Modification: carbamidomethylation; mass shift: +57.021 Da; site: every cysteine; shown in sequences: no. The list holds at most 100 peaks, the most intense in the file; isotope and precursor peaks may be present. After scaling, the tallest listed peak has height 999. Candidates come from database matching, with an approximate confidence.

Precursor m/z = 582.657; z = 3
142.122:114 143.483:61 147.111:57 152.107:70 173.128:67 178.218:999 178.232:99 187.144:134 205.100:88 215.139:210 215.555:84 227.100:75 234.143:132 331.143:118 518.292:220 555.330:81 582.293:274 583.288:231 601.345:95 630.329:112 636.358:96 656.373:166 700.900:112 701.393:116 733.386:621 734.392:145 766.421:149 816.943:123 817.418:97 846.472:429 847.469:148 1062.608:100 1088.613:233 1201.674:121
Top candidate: LTMAQLK[+114.0429]ISQGNISK [0.99]
Mods: a diglycine remnant of ubiquitin on K7
From protein: Signal recognition particle subunit SRP72 (SRP72, O76094)
Annotation: {"147.111": "y1", "187.144": "a2", "215.139": "b2", "234.143": "y2", "331.143": "MAQ internal", "518.292": "y5", "601.345": "y10^2", "656.373": "y11-H2O^2", "700.900": "y12^2", "733.386": "y7", "734.392": "y7 13C", "766.421": "y13^2", "816.943": "y14^2", "846.472": "y8", "847.469": "y8 13C", "1088.613": "y9", "1201.674": "y10"}

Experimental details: The sample material stems from Homo sapiens. Experimental condition: strain: HEK293T; material: cells; genotype: mysterin RING finger and RZ finger mutant (H4014N/H4509A) overexpression; extract: K-ε-GG ubiquitin remnant peptide enrichment. Proteolytic enzyme: trypsin. Note that the data were acquired on Orbitrap Fusion Lumos with HCD fragmentation.